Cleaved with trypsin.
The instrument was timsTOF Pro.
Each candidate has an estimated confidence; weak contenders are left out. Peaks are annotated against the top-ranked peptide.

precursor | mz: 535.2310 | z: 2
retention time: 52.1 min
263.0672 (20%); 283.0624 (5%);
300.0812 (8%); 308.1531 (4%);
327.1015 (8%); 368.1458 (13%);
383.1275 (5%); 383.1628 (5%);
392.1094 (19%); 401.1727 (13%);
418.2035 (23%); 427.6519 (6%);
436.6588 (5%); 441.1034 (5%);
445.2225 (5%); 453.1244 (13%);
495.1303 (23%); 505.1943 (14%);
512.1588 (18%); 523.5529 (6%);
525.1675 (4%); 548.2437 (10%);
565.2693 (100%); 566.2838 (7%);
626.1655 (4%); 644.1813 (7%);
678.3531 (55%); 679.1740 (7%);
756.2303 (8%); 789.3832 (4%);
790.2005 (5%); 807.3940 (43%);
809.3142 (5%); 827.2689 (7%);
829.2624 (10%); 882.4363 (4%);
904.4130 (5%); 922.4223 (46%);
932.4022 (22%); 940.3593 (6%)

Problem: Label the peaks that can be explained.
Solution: b2 at 263.0672 | b3 at 392.1094 | y3-NH3 at 401.1727 | y3 at 418.2035 | b4 at 505.1943 | y4-NH3 at 548.2437 | y4 at 565.2693 | y5 at 678.3531 | y6-H2O at 789.3832 | y6 at 807.3940 | y7-H2O at 904.4130 | y7 at 922.4223

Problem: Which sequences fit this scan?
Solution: M[+15.9949]DELFQDR
ID confidence: 99%
Alternative assignments: none found

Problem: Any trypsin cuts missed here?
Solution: Count: 0.